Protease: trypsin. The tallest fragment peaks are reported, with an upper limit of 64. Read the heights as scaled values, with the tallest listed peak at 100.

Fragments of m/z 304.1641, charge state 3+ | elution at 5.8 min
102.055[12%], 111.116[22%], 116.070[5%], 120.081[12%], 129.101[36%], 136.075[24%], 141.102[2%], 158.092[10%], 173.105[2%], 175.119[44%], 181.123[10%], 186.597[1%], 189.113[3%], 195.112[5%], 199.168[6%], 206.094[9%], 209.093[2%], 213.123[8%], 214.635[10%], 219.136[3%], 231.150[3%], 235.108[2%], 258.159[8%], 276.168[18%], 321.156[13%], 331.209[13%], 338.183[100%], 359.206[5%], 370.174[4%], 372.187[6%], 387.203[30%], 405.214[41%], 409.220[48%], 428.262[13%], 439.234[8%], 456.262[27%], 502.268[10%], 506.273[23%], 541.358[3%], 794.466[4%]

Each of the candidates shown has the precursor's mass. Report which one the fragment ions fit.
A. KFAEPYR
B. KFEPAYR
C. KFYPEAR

B
b and y ions matched: 3 for A, 7 for B and 3 for C.

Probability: 99%
Assigned peaks: E immonium (102.055), F immonium (120.081), Y immonium (136.075), y1-NH3 (158.092), y1 (175.119), internal AY (235.108), b2-H2O (258.159), b2 (276.168), y2-NH3 (321.156), y2 (338.183), b3-H2O (387.203), b3 (405.214), y3 (409.220), b4 (502.268), y4 (506.273)